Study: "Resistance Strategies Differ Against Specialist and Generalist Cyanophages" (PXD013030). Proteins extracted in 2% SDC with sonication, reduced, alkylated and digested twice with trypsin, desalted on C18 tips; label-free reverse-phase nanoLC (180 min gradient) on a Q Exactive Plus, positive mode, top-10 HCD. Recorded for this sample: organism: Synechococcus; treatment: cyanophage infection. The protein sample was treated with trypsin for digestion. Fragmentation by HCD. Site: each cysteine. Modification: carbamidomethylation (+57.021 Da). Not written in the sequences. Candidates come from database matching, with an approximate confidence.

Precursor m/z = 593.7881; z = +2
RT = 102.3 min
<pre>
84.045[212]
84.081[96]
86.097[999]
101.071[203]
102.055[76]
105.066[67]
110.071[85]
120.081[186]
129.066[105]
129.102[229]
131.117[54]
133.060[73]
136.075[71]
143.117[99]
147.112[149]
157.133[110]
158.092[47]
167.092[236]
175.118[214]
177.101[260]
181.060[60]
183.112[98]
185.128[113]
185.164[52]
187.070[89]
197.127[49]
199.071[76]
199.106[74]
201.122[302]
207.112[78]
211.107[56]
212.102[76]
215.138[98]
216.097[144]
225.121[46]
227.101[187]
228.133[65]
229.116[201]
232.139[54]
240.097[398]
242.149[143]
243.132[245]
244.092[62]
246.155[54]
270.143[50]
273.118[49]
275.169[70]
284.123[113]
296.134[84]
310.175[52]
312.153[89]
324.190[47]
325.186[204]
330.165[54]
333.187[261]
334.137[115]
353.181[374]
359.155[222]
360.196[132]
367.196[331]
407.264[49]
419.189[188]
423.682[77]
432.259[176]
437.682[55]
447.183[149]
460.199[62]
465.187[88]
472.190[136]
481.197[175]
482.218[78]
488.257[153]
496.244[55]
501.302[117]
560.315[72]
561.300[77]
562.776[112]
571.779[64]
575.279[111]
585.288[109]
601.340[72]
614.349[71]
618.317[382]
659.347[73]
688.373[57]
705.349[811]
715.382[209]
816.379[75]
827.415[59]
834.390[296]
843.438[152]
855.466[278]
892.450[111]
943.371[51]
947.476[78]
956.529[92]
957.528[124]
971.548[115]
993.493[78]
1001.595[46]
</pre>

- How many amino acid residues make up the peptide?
  The peptide has 11 residues.

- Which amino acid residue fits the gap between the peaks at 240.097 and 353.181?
  Gap: 113.084 | Match: leucine or isoleucine (L/I) | Residue mass: 113.084

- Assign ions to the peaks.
  175.12  y1 +R
246.16  y2 +A
333.19  y3 +S
432.26  y4 +V
561.30  y5 +E
618.32  y6 +G
705.35  y7 +S
834.39  y8 +E
947.48  y9 +L
240.10  b2 +[-17.0265]-QQ
353.18  b3 +L
482.22  b4 +E
158.09  y1-NH3
816.38  y8-H2O
84.05  a1
212.10  a2
325.19  a3
312.15  internal LES-H2O
330.17  internal LES
86.10  immonium L/I
101.07  immonium Q
102.06  immonium E

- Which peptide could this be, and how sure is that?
  [-17.0265]-QQLESGEVSAR (firm)

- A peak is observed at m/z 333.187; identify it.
  m/z 333.187 is assigned as y3, that is, the last 3 residues (SAR), charge 1+.

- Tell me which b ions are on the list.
  b2, b3 and b4.

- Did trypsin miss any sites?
  Zero.